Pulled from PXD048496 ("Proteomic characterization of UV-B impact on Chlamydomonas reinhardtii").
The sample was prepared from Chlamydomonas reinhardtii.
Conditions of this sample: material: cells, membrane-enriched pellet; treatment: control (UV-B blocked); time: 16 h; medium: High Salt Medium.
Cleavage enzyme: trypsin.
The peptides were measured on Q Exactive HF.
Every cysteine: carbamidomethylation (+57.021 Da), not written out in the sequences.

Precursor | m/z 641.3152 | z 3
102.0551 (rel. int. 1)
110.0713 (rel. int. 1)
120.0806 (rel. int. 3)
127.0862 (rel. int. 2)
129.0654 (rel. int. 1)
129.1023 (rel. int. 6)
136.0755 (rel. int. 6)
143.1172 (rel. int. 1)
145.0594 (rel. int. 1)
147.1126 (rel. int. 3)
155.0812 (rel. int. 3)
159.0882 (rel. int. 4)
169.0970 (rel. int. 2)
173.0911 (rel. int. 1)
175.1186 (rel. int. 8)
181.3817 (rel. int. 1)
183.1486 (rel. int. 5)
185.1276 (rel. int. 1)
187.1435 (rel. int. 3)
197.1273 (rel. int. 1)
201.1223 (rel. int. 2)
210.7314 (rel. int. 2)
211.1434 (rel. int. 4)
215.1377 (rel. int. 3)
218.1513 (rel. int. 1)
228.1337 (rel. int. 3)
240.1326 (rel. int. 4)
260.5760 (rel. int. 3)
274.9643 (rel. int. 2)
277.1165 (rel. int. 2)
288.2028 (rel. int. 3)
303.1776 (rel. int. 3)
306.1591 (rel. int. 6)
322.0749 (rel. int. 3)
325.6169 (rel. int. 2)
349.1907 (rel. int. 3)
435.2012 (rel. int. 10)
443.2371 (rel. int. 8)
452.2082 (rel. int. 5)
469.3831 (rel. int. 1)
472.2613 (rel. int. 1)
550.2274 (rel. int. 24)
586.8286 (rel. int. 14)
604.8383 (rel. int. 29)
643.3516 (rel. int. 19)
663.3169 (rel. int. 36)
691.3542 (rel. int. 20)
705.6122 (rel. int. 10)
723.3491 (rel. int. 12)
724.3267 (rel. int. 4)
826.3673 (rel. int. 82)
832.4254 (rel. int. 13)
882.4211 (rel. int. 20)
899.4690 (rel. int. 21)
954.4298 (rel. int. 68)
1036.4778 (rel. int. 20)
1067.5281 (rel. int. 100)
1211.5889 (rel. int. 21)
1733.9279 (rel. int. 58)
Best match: SGPLNEEKIQYLDEMR (high)
Modified residues: none
Formula: C82H132N22O29S
Monoisotopic mass: 1920.9251 Da
Precursor error: -0.7 ppm
Matched intensity: 52%
Neutral mass: 1920.924 Da
Ion assignments: 102.0551 [E immonium]; 127.0862 [internal GP-CO]; 136.0755 [Y immonium]; 145.0594 [b2]; 155.0812 [internal GP]; 175.1186 [y1]; 183.1486 [internal PL-CO]; 211.1434 [internal PL]; 228.1337 [internal LN]; 306.1591 [y2]; 435.2012 [y3]; 452.2082 [b5-NH3]; 550.2274 [y4]; 663.3169 [y5]; 826.3673 [y6]; 954.4298 [y7]; 1067.5281 [y8]